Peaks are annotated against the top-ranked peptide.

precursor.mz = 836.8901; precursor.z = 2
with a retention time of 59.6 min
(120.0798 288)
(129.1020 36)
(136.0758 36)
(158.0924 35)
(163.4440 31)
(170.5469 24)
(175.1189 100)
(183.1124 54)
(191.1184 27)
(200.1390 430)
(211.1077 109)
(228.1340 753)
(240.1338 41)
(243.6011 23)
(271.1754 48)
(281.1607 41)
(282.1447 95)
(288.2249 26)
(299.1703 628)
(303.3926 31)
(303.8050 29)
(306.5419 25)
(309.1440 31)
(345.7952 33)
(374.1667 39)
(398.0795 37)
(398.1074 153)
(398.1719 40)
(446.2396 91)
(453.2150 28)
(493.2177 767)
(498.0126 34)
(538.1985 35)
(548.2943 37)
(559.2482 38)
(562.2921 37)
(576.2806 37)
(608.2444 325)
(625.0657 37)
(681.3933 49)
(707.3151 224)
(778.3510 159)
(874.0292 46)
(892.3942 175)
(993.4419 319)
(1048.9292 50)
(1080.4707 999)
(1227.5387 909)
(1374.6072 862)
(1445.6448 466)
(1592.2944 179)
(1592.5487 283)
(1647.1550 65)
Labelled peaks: 120.0798 is imm F, 158.0924 is y1-NH3+, 175.1189 is y1+, 200.1390 is a2+, 211.1077 is b2-NH3+, 228.1340 is b2+, 271.1754 is a3+, 281.1607 is b3-H2O+, 282.1447 is b3-NH3+, 299.1703 is b3+, 374.1667 is internal STNA, 446.2396 is b4+, 453.2150 is internal AFFS, 493.2177 is y4+, 576.2806 is b5-NH3+, 608.2444 is y5+, 707.3151 is y6+, 778.3510 is y7+, 892.3942 is y8+, 993.4419 is y9+, 1080.4707 is y10+, 1227.5387 is y11+, 1374.6072 is y12+, 1445.6448 is y13+
Assignment: NLAFFSTNAVDGTC[+57.0215]R (99%)
Molecular formula: C71H109N21O24S
Theoretical neutral mass: 1671.7675 Da
Error: -1.1 ppm
Explained intensity: 84%
Cleavages seen: 11 of 14
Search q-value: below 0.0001
Precursor neutral mass: 1671.766 Da

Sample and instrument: Source organism: Schistosoma mansoni. Proteins were subjected to digestion with trypsin. Instrument = Q Exactive HF.